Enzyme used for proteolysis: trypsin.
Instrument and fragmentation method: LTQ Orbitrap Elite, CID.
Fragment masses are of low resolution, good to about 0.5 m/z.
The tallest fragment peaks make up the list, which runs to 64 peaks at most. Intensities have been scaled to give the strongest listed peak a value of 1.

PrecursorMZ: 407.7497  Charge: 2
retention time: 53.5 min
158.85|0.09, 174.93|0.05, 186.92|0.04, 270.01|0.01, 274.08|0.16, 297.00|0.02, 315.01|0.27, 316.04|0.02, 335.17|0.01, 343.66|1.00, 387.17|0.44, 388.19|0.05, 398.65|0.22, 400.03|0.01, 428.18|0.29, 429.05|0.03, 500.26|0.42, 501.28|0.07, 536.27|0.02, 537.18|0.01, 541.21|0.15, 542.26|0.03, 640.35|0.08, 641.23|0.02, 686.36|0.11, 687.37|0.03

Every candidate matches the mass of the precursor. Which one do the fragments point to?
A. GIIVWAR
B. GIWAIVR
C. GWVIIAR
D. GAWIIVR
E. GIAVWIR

Candidate D, GAWIIVR.

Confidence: 99%
Matched peaks:
| m/z | ion |
|---|---|
| 174.93 | y1 |
| 274.08 | y2 |
| 387.17 | y3 |
| 500.26 | y4 |
| 686.36 | y5 |
| 343.66 | y5^2 |
| 315.01 | b3 |
| 428.18 | b4 |
| 541.21 | b5 |
| 640.35 | b6 |
| 297.00 | b3-H2O |
| 398.65 | prec-H2O^2 |
| 158.85 | imm W |
| 388.19 | y3 isotope |
| 429.05 | b4 isotope |
| 501.28 | y4 isotope |
| 542.26 | b5 isotope |
| 641.23 | b6 isotope |
| 687.37 | y5 isotope |